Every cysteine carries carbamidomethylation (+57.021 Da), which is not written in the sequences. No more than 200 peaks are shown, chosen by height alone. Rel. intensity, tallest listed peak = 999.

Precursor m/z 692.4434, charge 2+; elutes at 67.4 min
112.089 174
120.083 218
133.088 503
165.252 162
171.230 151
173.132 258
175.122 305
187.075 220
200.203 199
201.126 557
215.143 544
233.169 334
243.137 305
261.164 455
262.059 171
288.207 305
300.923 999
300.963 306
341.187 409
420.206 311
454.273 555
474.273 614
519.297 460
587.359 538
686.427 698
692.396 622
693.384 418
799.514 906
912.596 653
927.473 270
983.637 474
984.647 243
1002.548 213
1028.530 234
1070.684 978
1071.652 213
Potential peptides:
- ISISALLVLGELR: 99%
Calculated mass: 1382.8497 Da; Precursor error: +16.3 ppm; Matched intensity: 49%; Protein match: MarR family transcriptional regulator (BTBSAS_100013, A0A1D2L726); Position in protein: 31-43; Measured neutral mass: 1382.872 Da; Residues the ladder does not order: I1-S2, I3-S4, G10-E11
Fragment matches: imm. R-NH3 112.09; a2 173.13; y1 175.12; internal GE 187.08; b2 201.13; internal EL-CO 215.14; internal EL 243.14; y2 288.21; b5-H2O 454.27; y4 474.27; y5 587.36; y6 686.43; y7 799.51; y8 912.60; y9 983.64; y9 iso1 984.65

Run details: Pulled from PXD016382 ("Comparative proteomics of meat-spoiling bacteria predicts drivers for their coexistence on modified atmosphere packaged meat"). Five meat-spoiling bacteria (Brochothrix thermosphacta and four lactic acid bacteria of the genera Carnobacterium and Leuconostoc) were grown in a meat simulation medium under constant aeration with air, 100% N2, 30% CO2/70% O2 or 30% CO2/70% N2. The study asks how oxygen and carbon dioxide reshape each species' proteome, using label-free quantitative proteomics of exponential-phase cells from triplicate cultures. Experimental condition: material: bacterial cells; medium: meat simulation medium; time: exponential growth phase. The protein sample was treated with trypsin for digestion. Setup: Q Exactive HF-X, HCD.